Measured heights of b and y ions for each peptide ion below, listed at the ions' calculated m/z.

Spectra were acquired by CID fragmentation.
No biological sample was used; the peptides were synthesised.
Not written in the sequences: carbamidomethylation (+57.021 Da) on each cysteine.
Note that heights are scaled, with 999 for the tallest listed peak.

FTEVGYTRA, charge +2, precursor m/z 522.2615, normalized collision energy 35
- (246.156 : 30) (y2)
- (249.123 : 230) (b2)
- (347.204 : 160) (y3)
- (378.166 : 230) (b3)
- (398.203 : 100) (y7^2+)
- (448.727 : 60) (y8^2+)
- (477.234 : 420) (b4)
- (477.738 : 490) (b8^2+)
- (510.267 : 290) (y4)
- (534.256 : 50) (b5)
- (567.289 : 999) (y5)
- (666.357 : 380) (y6)
- (697.319 : 70) (b6)
- (795.400 : 519) (y7)
- (798.367 : 20) (b7)
- (896.447 : 40) (y8)

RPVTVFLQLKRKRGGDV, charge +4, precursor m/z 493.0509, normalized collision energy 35
- (227.642 : 10) (b4^2+)
- (233.113 : 10) (y2)
- (254.161 : 40) (b2)
- (316.180 : 20) (y6^2+)
- (350.711 : 50) (b6^2+)
- (353.230 : 60) (b3)
- (386.235 : 70) (y10^3+)
- (394.230 : 40) (y7^2+)
- (407.253 : 40) (b7^2+)
- (423.930 : 110) (y11^3+)
- (446.950 : 30) (b11^3+)
- (454.277 : 330) (b4)
- (458.278 : 60) (y8^2+)
- (471.282 : 20) (b8^2+)
- (472.953 : 689) (y12^3+)
- (505.975 : 60) (y13^3+)
- (514.820 : 140) (y9^2+)
- (527.824 : 30) (b9^2+)
- (539.658 : 30) (y14^3+)
- (541.682 : 20) (b13^3+)
- (553.346 : 380) (b5)
- (560.690 : 10) (b14^3+)
- (572.681 : 30) (y15^3+)
- (578.849 : 360) (y10^2+)
- (579.697 : 240) (b15^3+)
- (591.872 : 20) (b10^2+)
- (605.032 : 50) (y16^3+)
- (618.039 : 70) (b16^3+)
- (631.352 : 40) (y6)
- (635.391 : 679) (y11^2+)
- (700.414 : 240) (b6)
- (708.925 : 999) (y12^2+)
- (758.460 : 140) (y13^2+)
- (808.983 : 20) (y14^2+)
- (813.498 : 20) (b7)

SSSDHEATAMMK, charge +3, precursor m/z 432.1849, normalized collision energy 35
- (147.113 : 61) (y1)
- (175.071 : 123) (b2)
- (291.143 : 15) (y5^2+)
- (357.638 : 15) (b7^2+)
- (391.183 : 15) (y7^2+)
- (408.162 : 15) (b8^2+)
- (409.194 : 31) (y3)
- (459.712 : 61) (y8^2+)
- (480.231 : 46) (y4)
- (517.226 : 77) (y9^2+)
- (560.742 : 999) (y10^2+)
- (581.279 : 61) (y5)
- (604.258 : 277) (y11^2+)
- (652.316 : 31) (y6)
- (781.358 : 15) (y7)

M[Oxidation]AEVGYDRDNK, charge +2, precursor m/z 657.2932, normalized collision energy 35
- (219.080 : 250) (b2)
- (261.156 : 539) (y2)
- (324.159 : 40) (y5^2+)
- (348.122 : 559) (b3)
- (376.183 : 80) (y3)
- (434.201 : 20) (y7^2+)
- (447.191 : 70) (b4)
- (469.705 : 150) (b8^2+)
- (483.736 : 60) (y8^2+)
- (504.212 : 50) (b5)
- (527.219 : 230) (b9^2+)
- (532.284 : 470) (y4)
- (548.257 : 270) (y9^2+)
- (583.775 : 100) (y10^2+)
- (782.303 : 240) (b7)
- (810.374 : 230) (y6)
- (867.396 : 999) (y7)
- (938.404 : 150) (b8)
- (966.464 : 470) (y8)
- (1053.431 : 999) (b9)
- (1095.506 : 80) (y9)
- (1166.544 : 50) (y10)
- (1167.474 : 100) (b10)

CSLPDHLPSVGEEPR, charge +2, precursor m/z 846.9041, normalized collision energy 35
- (272.172 : 90) (y2)
- (361.154 : 50) (b3)
- (387.193 : 10) (y7^2+)
- (401.214 : 40) (y3)
- (435.719 : 30) (y8^2+)
- (458.207 : 20) (b4)
- (492.261 : 30) (y9^2+)
- (530.257 : 10) (y4)
- (560.791 : 50) (y10^2+)
- (573.234 : 20) (b5)
- (587.278 : 130) (y5)
- (618.304 : 20) (y11^2+)
- (646.801 : 10) (b12^2+)
- (666.831 : 300) (y12^2+)
- (686.347 : 20) (y6)
- (710.293 : 90) (b6)
- (711.322 : 20) (b13^2+)
- (723.373 : 90) (y13^2+)
- (759.848 : 20) (b14^2+)
- (766.889 : 30) (y14^2+)
- (773.379 : 40) (y7)
- (823.377 : 390) (b7)
- (870.432 : 999) (y8)
- (983.516 : 210) (y9)
- (1007.461 : 10) (b9)
- (1106.530 : 60) (b10)
- (1120.575 : 110) (y10)
- (1235.601 : 30) (y11)
- (1292.594 : 40) (b12)
- (1332.654 : 200) (y12)
- (1421.637 : 120) (b13)

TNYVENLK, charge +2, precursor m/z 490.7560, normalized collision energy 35
- (216.098 : 360) (b2)
- (260.197 : 20) (y2)
- (374.240 : 70) (y3)
- (379.161 : 230) (b3)
- (383.211 : 70) (y6^2+)
- (440.232 : 30) (y7^2+)
- (478.230 : 70) (b4)
- (503.282 : 350) (y4)
- (602.351 : 440) (y5)
- (607.272 : 30) (b5)
- (765.414 : 999) (y6)
- (834.399 : 20) (b7)
- (879.457 : 20) (y7)

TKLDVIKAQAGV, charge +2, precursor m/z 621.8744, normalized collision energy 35
- (230.150 : 220) (b2)
- (246.145 : 60) (y3)
- (335.710 : 20) (b6^2+)
- (343.234 : 220) (b3)
- (343.713 : 30) (y7^2+)
- (374.203 : 40) (y4)
- (393.248 : 50) (y8^2+)
- (399.758 : 40) (b7^2+)
- (435.276 : 40) (b8^2+)
- (445.241 : 120) (y5)
- (450.761 : 30) (y9^2+)
- (458.261 : 280) (b4)
- (499.306 : 470) (b9^2+)
- (507.303 : 70) (y10^2+)
- (534.824 : 310) (b10^2+)
- (557.329 : 450) (b5)
- (563.335 : 380) (b11^2+)
- (571.351 : 230) (y11^2+)
- (573.336 : 609) (y6)
- (670.413 : 569) (b6)
- (686.420 : 689) (y7)
- (785.488 : 370) (y8)
- (798.508 : 130) (b7)
- (869.545 : 130) (b8)
- (900.515 : 659) (y9)
- (997.604 : 320) (b9)
- (1013.599 : 999) (y10)
- (1068.641 : 30) (b10)
- (1125.663 : 20) (b11)

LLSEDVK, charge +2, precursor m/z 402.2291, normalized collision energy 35
- (227.175 : 340) (b2)
- (246.181 : 160) (y2)
- (314.207 : 10) (b3)
- (345.687 : 20) (y6^2+)
- (490.251 : 20) (y4)
- (558.277 : 130) (b5)
- (577.283 : 999) (y5)
- (690.367 : 70) (y6)

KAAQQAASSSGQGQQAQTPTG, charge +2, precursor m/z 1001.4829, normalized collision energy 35
- (375.187 : 250) (y4)
- (399.235 : 30) (b4)
- (503.246 : 80) (y5)
- (527.294 : 70) (b5)
- (558.276 : 20) (b12^2+)
- (574.283 : 10) (y6)
- (598.331 : 140) (b6)
- (669.368 : 350) (b7)
- (702.342 : 120) (y7)
- (714.845 : 70) (b15^2+)
- (750.363 : 10) (b16^2+)
- (756.400 : 220) (b8)
- (814.393 : 240) (b17^2+)
- (830.400 : 70) (y8)
- (843.432 : 290) (b9)
- (864.917 : 999) (b18^2+)
- (887.422 : 130) (y9)
- (913.443 : 130) (b19^2+)
- (930.464 : 300) (b10)
- (963.967 : 230) (b20^2+)
- (1072.502 : 220) (y11)
- (1115.544 : 290) (b12)
- (1159.534 : 130) (y12)
- (1172.565 : 90) (b13)
- (1246.566 : 220) (y13)
- (1300.624 : 270) (b14)
- (1333.598 : 290) (y14)
- (1404.635 : 140) (y15)
- (1428.683 : 270) (b15)
- (1475.672 : 90) (y16)
- (1499.720 : 340) (b16)
- (1627.778 : 420) (b17)
- (1728.826 : 420) (b18)
- (1731.789 : 10) (y18)

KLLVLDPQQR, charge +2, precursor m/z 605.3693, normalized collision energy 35
- (242.186 : 30) (b2)
- (355.270 : 40) (b3)
- (454.339 : 120) (b4)
- (528.289 : 999) (y4)
- (541.322 : 20) (y9^2+)
- (567.423 : 120) (b5)
- (643.316 : 180) (y5)
- (682.450 : 569) (b6)
- (756.400 : 310) (y6)
- (855.468 : 200) (y7)
- (968.552 : 230) (y8)
- (1035.620 : 20) (b9)
- (1081.636 : 120) (y9)